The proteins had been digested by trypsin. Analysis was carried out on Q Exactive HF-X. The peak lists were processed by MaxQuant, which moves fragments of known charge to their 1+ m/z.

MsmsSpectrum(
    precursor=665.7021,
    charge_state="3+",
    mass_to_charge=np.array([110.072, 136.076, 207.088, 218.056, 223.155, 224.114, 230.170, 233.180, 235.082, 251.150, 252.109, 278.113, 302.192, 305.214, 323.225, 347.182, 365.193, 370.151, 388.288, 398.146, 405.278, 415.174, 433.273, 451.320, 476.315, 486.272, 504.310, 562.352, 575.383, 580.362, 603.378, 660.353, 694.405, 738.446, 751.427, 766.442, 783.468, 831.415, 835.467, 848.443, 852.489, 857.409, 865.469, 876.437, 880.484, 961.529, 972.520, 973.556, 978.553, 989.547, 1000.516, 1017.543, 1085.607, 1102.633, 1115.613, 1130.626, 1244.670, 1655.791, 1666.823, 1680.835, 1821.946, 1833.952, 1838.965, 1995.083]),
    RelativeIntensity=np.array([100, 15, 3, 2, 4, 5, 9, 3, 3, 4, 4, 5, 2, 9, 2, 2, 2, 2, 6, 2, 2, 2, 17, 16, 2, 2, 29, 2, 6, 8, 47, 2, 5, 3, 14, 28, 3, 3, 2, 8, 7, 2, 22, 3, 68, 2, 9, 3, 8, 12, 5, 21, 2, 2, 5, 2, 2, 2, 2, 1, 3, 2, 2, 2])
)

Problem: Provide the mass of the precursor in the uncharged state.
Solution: The value is 1994.084 Da, the product of (m/z − 1.00728) and 3.

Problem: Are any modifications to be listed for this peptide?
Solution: Yes; a TMTpro tag on the N-terminus and a TMTpro tag on K12.

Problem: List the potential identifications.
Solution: (tmtpro)-QAVYNHLNGNEK(tmtpro) - confident, 99%

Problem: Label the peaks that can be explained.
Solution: 110.072 = imm. H | 136.076 = imm. Y | 223.155 = internal-HL-CO | 224.114 = internal-NH-CO | 251.150 = internal-HL | 252.109 = internal-NH | 278.113 = internal-YN | 305.214 = intact tag | 365.193 = internal-NHL | 405.278 = a1 | 415.174 = internal-YNH | 433.273 = b1 | 451.320 = y1 | 476.315 = a2 | 504.310 = b2 | 562.352 = y2-H2O | 575.383 = a3 | 580.362 = y2 | 603.378 = b3 | 694.405 = y3 | 738.446 = a4 | 751.427 = y4 | 766.442 = b4 | 848.443 = y5-NH3 | 852.489 = a5 | 865.469 = y5 | 880.484 = b5 | 961.529 = y6-NH3 | 978.553 = y6 | 989.547 = a6 | 1000.516 = b6-NH3 | 1017.543 = b6 | 1102.633 = a7 | 1115.613 = y7 | 1130.626 = b7 | 1244.670 = b8 | 1995.083 = prec

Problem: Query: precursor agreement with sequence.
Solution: Theory gives m/z 665.7016; the error is then +0.7 ppm.

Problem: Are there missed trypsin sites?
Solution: Missed sites: 0.